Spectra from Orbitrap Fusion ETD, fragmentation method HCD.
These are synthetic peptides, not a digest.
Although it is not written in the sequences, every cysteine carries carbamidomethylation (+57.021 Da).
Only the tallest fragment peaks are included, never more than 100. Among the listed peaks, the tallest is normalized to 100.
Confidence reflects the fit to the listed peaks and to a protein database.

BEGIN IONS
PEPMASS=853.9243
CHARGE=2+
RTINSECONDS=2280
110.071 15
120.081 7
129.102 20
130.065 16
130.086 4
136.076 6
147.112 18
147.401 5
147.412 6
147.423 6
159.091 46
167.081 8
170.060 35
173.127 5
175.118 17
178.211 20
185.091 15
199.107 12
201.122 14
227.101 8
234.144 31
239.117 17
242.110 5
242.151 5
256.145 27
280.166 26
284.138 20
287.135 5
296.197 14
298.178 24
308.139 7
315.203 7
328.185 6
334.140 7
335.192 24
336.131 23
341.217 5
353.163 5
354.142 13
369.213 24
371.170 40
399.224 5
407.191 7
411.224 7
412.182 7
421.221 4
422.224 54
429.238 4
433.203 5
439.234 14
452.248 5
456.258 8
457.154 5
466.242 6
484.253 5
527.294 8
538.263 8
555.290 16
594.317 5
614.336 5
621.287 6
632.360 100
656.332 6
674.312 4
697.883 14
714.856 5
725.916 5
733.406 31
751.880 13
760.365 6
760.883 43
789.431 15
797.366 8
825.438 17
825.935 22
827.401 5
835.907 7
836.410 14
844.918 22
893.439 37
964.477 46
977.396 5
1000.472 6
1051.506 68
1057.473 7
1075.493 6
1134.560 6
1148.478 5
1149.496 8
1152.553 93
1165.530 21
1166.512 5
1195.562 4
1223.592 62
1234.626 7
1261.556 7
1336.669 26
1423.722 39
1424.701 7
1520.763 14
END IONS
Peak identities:
y6+	632.360
y11+	1152.553
y10+	1051.506
y12+	1223.592
y4+	422.224
W immonium	159.091
y9+	964.477
y15++	760.883
b3+	371.170
y8+	893.439
y7+	733.406
y2+	234.144
a2+	256.145
int. PSL-H2O	280.166
y13+	1336.669
y3+	335.192
int. PSL	298.178
int. PSLA	369.213
parent-H2O++	844.918
b2+	284.138
y1-H2O+	129.102
y1+	147.112
b5+	555.290
int. PS	185.091
y15+	1520.763
y15-H2O++	751.880
int. TP	199.107
a4+	456.258
int. PS-H2O	167.081
a5+	527.294
b10-H2O+	1057.473
b4-H2O+	466.242
b6+	656.332
b10+	1075.493
b4+	484.253
b3-H2O+	353.163
int. TPIS	399.224
y1-NH3+	130.086
Candidate: WPSLATSACTPISTSK (0.99)
Matched intensity: 63%
Backbone bonds with an ion: 14 of 15
Apparently also in the isolation window: LSLMLDEGSSCPTPAK, 2+, precursor 853.42. Ions: b2+ 201.122, y3+ 315.203, y7+ 760.365, y11+ 1148.478, y12+ 1261.556